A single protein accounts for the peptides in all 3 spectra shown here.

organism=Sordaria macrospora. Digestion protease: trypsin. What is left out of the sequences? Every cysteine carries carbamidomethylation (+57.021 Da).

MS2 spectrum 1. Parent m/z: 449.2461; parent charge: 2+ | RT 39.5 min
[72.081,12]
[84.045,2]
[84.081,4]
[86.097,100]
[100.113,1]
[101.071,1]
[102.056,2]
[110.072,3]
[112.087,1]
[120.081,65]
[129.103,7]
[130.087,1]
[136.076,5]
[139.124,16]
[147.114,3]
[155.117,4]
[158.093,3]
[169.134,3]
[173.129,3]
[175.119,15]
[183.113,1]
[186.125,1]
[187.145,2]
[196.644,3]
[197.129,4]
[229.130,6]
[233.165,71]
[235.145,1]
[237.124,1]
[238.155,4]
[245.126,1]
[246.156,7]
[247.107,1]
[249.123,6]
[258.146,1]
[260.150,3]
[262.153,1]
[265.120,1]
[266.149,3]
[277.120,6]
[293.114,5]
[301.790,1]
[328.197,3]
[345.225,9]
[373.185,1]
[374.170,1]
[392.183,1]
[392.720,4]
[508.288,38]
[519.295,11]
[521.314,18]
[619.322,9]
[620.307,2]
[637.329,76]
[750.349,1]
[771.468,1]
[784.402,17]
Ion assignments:
175.119	y1
246.156	y2
345.225	y3
508.288	y4
637.329	y5
784.402	y6
158.093	y1-NH3
229.130	y2-NH3
328.197	y3-NH3
619.322	y5-H2O
620.307	y5-NH3
233.165	a2
249.123	int. FE-CO
265.120	int. EY-CO
277.120	int. FE
293.114	int. EY
374.170	int. EYV-H2O
392.183	int. EYV
72.081	immonium V
84.045	immonium E-H2O
86.097	immonium L/I
102.056	immonium E
112.087	immonium R-NH3
120.081	immonium F
136.076	immonium Y
Peptide call: LFEYVAR
Estimated confidence: 99%

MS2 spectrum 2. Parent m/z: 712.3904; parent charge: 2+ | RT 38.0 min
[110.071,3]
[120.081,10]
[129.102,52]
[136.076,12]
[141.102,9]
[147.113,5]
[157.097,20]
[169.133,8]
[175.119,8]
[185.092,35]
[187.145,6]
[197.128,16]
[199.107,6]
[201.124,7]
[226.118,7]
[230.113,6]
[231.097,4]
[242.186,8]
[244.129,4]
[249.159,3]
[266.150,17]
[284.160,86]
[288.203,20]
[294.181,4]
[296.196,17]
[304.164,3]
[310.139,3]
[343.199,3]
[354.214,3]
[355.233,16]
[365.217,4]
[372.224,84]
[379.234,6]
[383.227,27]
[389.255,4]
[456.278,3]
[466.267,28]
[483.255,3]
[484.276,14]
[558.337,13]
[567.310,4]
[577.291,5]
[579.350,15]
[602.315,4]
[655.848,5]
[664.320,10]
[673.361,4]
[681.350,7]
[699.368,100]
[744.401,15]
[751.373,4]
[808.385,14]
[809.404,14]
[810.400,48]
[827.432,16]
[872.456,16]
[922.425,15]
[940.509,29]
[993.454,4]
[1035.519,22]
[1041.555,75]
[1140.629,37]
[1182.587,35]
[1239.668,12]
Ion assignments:
147.113	y1
372.224	y4
602.315	y6
699.368	y7
827.432	y8
940.509	y9
1041.555	y10
1140.629	y11
185.092	b2
284.160	b3
383.227	b4
484.276	b5
129.102	y1-H2O
201.124	y2-NH3
354.214	y4-H2O
483.255	y5-H2O
681.350	y7-H2O
810.400	y8-NH3
266.150	b3-H2O
365.217	b4-H2O
466.267	b5-H2O
579.350	b6-H2O
157.097	a2
355.233	a4
456.278	a5
169.133	int. PV-CO
197.128	int. PV
199.107	int. PT
226.118	int. QP
231.097	int. TE
296.196	int. PVV
343.199	int. TIQ
Peptide call: SPVVTIQPTEPGAK
Estimated confidence: 99%
Another precursor seems to contribute: IKFYQADGNVLR [z=2] - y1 175.119, b2 242.186, y2 288.203, b3 389.255, y5 558.337, y6 673.361, y7 744.401, y8 872.456, y9 1035.519, y10 1182.587

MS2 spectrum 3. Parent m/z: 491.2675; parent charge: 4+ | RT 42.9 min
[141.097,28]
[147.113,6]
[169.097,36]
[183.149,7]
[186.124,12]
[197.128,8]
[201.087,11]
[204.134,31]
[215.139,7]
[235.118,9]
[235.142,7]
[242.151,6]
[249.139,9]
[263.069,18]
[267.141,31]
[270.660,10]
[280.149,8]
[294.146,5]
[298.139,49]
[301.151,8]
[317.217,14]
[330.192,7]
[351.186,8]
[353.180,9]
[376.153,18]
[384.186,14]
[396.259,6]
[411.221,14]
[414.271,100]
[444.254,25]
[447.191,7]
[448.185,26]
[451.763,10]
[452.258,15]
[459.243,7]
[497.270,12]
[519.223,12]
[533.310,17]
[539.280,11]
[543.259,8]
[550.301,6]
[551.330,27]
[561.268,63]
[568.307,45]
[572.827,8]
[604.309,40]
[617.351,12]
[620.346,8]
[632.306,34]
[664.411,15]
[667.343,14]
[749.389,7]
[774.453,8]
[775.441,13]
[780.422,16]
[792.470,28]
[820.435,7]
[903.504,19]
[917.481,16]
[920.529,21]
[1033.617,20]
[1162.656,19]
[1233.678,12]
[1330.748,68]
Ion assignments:
147.113	y1
204.134	y2
317.217	y3
414.271	y4
551.330	y5
664.411	y6
792.470	y7
920.529	y8
1033.617	y9
1162.656	y10
617.351	y11^2+
1330.748	y12
444.254	y12^3+
186.124	b2
301.151	b3
448.185	b4
561.268	b5
632.306	b6
396.259	y4-H2O
775.441	y7-NH3
903.504	y8-NH3
452.258	y8-NH3^2+
572.827	y10-H2O^2+
169.097	b2-NH3
384.186	b4-CH4SO
497.270	b5-CH4SO
543.259	b5-H2O
568.307	b6-CH4SO
604.309	a6
201.087	int. AE
235.118	int. HP
242.151	int. LQ
263.069	int. DM(ox)
298.139	int. PAE
376.153	int. DM(ox)L
411.221	int. PAEL
447.191	int. DM(ox)LA
539.280	int. PAELQ
667.343	int. PAELQQ
Peptide call: GKDM(ox)LAPAELQQIHPLGK
Estimated confidence: 99%

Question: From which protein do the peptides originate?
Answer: Glutathione S-transferase (SMACR_02072, A0A8S8ZVH0).

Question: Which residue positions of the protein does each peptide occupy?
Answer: GKDMLAPAELQQIHPLGK (42-59), SPVVTIQPTEPGAK (60-73), LFEYVAR (233-239).

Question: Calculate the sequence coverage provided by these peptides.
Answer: 39/269 residues (14%).